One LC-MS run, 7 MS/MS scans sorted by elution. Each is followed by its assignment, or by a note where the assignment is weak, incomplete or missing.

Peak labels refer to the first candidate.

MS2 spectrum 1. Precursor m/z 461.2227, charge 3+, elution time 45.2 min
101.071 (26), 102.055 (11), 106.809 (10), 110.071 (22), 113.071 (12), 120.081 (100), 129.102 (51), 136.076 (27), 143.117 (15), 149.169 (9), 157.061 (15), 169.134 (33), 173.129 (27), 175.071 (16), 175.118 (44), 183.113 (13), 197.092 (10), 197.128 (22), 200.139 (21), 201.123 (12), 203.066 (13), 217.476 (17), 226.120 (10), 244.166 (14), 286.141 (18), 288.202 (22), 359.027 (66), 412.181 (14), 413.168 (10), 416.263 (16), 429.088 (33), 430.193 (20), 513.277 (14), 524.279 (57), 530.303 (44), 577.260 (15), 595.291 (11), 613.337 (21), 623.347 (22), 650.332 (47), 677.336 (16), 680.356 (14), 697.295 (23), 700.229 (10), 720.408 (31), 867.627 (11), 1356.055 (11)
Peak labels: y1 = 175.118, y2 = 288.202, y3 = 416.263, y4 = 530.303, y5 = 677.336, b2 = 286.141, b4 = 430.193, b5 = 577.260, y4-NH3 = 513.277, y5-CH4SO = 613.337, b4-H2O = 412.181, b4-NH3 = 413.168, a1 = 143.117, immonium Q = 101.071, immonium F = 120.081
Likeliest peptide: [Acetyl]-KDSGFQM[Oxidation]NQLR
Match confidence: leaning
Alternatives: K[Acetyl]DSGFQM[Oxidation]NQLR (doubtful)
Neutral mass: 1380.646 Da

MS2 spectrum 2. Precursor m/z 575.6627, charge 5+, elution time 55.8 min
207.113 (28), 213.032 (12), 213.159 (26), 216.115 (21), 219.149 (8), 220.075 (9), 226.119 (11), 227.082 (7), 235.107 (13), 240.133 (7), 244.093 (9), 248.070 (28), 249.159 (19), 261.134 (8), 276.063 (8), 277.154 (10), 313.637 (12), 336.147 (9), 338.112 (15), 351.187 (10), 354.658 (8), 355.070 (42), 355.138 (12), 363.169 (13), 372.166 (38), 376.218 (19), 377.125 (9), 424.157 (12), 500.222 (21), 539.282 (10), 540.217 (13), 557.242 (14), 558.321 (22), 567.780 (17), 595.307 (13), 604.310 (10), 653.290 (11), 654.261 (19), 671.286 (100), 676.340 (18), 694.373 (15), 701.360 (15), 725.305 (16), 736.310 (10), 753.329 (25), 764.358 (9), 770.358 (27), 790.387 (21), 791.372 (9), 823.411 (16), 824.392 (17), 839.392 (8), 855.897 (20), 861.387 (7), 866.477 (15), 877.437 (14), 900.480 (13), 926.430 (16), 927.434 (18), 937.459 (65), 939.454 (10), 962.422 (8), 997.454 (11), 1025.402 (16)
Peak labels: y3 = 376.218, y4 = 539.282, y5 = 676.340, y5+++ = 226.119, y6 = 790.387, y7 = 927.434, y14++ = 855.897, y16+++ = 653.290, b2 = 372.166, b3 = 500.222, b4 = 557.242, b5 = 671.286, b6 = 770.358, b2-NH3 = 355.138, b4-NH3 = 540.217, b5-NH3 = 654.261, b6-NH3 = 753.329, a1 = 216.115
Likeliest peptide: [Carbamidomethyl]-WQQGNVFSC[Carbamidomethyl]SVM[Oxidation]HEALHNHYTQK
Match confidence: tentative
Alternatives: -
Neutral mass: 2873.277 Da

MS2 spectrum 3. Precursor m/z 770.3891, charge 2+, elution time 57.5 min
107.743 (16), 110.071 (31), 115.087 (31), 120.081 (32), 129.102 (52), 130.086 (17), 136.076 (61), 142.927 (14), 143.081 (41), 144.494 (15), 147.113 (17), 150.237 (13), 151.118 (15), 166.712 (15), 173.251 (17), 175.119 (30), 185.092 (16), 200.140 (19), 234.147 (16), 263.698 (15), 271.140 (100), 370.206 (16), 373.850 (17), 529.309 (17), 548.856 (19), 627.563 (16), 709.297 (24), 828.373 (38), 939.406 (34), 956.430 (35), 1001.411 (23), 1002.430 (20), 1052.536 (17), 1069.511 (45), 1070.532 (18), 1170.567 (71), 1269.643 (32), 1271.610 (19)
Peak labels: y1 = 147.113, y2 = 234.147, y8 = 828.373, y9 = 956.430, y10 = 1069.511, y11 = 1170.567, y12 = 1269.643, b2 = 143.081, b3 = 271.140, b4 = 370.206, y1-H2O = 129.102, y1-NH3 = 130.086, y9-NH3 = 939.406, a2 = 115.087, immonium F = 120.081
Likeliest peptide: AAQVTIQSSGTFS[Formyl]SK
Match confidence: doubtful
Alternatives: AAQVTIQS[Formyl]SGTFSSK (doubtful); AAQVTIQSS[Formyl]GTFSSK (doubtful); AAQVTIQSSGT[Formyl]FSSK (doubtful)
Neutral mass: 1538.764 Da

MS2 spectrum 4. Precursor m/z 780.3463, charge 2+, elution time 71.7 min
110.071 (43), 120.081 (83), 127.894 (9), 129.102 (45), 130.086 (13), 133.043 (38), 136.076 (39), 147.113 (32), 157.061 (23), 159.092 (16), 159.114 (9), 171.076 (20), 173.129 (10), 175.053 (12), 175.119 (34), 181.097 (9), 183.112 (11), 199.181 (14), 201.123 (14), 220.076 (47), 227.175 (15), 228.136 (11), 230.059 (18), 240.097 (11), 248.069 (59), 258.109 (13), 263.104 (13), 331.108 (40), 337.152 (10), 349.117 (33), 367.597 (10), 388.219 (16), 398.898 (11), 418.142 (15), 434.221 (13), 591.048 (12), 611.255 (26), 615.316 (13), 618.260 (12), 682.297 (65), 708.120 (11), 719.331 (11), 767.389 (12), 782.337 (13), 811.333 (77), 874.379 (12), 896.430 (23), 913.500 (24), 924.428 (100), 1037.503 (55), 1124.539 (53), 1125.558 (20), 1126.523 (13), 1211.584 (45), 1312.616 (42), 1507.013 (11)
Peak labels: y1 = 175.119, y4 = 611.255, y5 = 682.297, y6 = 811.333, y7 = 924.428, y8 = 1037.503, y9 = 1124.539, y10 = 1211.584, y11 = 1312.616, b2 = 248.069, b3 = 349.117, b2-H2O = 230.059, b3-H2O = 331.108, b4-H2O = 418.142, b6-H2O = 618.260, a1 = 133.043, a2 = 220.076, SL-CO internal = 173.129, SL-H2O internal = 183.112, LL-CO internal = 199.181, SL internal = 201.123, LL internal = 227.175, immonium F = 120.081
Likeliest peptide: C[Carbamidomethyl]STSSLLEAC[Carbamidomethyl]T[Formyl]FR
Match confidence: fairly confident
Alternatives: -
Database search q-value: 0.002
Neutral mass: 1558.678 Da
Order not fixed by the main ion series: C1-S2, C10-F12

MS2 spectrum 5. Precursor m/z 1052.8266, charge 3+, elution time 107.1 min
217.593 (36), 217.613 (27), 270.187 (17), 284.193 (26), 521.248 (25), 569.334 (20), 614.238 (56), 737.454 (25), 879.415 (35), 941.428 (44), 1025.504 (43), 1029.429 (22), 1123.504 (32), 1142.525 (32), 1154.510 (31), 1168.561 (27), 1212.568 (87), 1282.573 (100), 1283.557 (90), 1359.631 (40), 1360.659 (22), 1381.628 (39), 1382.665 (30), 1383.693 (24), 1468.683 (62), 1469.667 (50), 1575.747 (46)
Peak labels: y4 = 521.248, y9 = 1154.510, y11 = 1282.573, y12 = 1381.628, y13 = 1468.683, b5 = 614.238, b8 = 941.428, b11 = 1212.568, b12 = 1359.631, b10-H2O = 1123.504, b16-H2O++ = 879.415
Likeliest peptide: C[Pyro-carbamidomethyl]LGYHLDVSLAFSEISVGAEFNKDDC[Carbamidomethyl]VK
Match confidence: doubtful
Alternatives: -
Neutral mass: 3155.458 Da

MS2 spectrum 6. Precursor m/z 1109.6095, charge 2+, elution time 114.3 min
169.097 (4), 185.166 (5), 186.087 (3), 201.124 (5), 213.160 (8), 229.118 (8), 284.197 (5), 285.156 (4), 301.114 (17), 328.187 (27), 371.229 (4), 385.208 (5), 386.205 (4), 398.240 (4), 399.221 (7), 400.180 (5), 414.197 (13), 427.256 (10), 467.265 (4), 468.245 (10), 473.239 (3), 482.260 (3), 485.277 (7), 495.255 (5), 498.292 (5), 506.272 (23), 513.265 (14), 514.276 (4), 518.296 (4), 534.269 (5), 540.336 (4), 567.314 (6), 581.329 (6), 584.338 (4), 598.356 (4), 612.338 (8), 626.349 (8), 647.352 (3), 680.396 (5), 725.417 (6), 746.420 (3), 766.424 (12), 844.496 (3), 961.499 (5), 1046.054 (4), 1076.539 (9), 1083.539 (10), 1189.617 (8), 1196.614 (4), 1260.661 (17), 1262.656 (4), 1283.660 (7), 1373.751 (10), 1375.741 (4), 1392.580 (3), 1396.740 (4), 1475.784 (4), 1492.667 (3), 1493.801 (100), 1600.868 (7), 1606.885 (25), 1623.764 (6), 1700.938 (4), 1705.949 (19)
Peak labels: y4 = 506.272, y6 = 766.424, y9 = 1083.539, y11 = 1283.660, y12 = 1396.740, y13 = 1493.801, y14 = 1606.885, y15 = 1705.949, b2 = 186.087, b3 = 301.114, b4 = 414.197, b5 = 513.265, b6 = 612.338, b7 = 725.417, y13-H2O = 1475.784, b5-H2O = 495.255, a4 = 386.205, a6 = 584.338, LV-CO internal = 185.166, LS internal = 201.124, LV internal = 213.160, DL internal = 229.118, DLV internal = 328.187, DLVV internal = 427.256, DFIP internal = 473.239
Likeliest peptide: GQDLVVLPLSITTDFIPSFR
Match confidence: confident
Alternatives: -
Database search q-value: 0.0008
Neutral mass: 2217.204 Da
Order not fixed by the main ion series: G1-Q2, S10-I11, T12-D14, F15-I16, P17-R20

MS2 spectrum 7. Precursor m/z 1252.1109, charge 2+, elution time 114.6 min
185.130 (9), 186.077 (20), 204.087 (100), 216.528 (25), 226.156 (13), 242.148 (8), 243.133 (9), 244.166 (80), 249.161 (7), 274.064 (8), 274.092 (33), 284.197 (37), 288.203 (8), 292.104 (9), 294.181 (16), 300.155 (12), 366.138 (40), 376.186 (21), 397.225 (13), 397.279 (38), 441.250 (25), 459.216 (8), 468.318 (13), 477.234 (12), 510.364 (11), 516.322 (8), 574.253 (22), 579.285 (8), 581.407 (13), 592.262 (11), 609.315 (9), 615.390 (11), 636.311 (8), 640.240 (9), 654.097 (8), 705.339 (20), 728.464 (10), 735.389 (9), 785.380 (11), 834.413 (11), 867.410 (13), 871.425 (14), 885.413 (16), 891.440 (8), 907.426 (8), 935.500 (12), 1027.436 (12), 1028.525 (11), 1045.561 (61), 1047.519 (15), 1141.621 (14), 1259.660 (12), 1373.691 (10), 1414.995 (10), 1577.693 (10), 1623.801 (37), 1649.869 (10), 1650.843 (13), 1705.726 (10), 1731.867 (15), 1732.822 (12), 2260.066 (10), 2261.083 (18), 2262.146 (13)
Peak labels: y2 = 244.166, y9 = 1028.525, y10 = 1141.621, y13++ = 735.389, b3 = 376.186, b4 = 477.234, b5 = 592.262, b6 = 705.339, b20 = 2260.066, y2-H2O = 226.156, y16-NH3++ = 891.440, b5-H2O = 574.253, b20 13C = 2261.083
Likeliest peptide: [Formyl]-SLFTDLEAENDVLHC[Carbamidomethyl]VAFAVPK
Match confidence: doubtful
Alternatives: S[Formyl]LFTDLEAENDVLHC[Carbamidomethyl]VAFAVPK (doubtful)
Neutral mass: 2502.207 Da

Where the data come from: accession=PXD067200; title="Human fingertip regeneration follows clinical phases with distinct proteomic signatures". The biological source of the sample is Homo sapiens. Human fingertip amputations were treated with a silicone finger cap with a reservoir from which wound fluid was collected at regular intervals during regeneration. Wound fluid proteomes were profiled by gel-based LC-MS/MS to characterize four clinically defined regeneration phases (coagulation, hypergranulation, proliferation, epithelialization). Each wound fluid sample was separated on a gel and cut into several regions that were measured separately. Wound fluid proteins separated by gel; gel regions excised, reduced, alkylated, in-gel trypsin digested; retention time peptide standards spiked; nano-LC with trap column, 90 min gradient; Q Exactive HF data-dependent acquisition, label-free. Sample conditions: material: wound fluid; clinical group: fingertip amputation wound; treatment: silicone finger cap. The proteins were cleaved with trypsin. MS used: Q Exactive HF.